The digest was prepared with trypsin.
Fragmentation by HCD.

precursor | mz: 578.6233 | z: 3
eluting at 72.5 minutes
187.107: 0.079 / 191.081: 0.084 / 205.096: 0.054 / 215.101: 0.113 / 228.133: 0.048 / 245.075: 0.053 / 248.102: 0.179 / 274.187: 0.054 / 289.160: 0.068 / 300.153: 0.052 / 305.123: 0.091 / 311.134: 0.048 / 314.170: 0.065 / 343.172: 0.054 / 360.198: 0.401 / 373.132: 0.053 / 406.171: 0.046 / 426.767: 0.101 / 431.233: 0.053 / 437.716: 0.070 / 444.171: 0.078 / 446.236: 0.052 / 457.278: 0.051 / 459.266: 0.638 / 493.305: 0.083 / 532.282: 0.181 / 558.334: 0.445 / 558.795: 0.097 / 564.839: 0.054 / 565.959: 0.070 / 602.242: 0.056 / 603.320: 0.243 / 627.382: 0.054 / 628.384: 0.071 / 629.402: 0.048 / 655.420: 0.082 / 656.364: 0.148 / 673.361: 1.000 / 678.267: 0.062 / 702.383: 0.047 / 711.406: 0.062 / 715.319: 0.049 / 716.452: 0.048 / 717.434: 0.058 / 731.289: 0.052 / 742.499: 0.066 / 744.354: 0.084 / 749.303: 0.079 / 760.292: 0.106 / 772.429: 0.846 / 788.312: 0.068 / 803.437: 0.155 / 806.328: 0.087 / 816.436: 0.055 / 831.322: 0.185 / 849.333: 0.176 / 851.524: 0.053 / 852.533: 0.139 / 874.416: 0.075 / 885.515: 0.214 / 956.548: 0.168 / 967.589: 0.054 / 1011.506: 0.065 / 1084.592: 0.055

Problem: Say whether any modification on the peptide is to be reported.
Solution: Modified: yes (carbamylation on the N-terminus).

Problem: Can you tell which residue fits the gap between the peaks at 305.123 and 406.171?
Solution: The gap is 101.048, which matches threonine (T), residue mass 101.048.

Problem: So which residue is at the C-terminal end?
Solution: Arginine, symbol R.

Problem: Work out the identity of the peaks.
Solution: int. VD-CO at 187.11, int. FG at 205.10, int. VD at 215.10, int. DE at 245.08, b_2+ at 248.10, y_2+ at 289.16, b_3+ at 305.12, int. VDV at 314.17, y_3-NH3+ at 343.17, y_3+ at 360.20, int. DEQ at 373.13, b_4+ at 406.17, int. DEQA at 444.17, y_4+ at 459.27, y_5+ at 558.33, y_6+ at 673.36, b_7-H2O+ at 760.29, y_7+ at 772.43, b_8-H2O+ at 831.32, b_8+ at 849.33, y_8+ at 885.52, y_9+ at 956.55

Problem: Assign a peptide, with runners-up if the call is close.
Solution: [Carbamyl]-GFGTDEQAIVDVVANR [probable]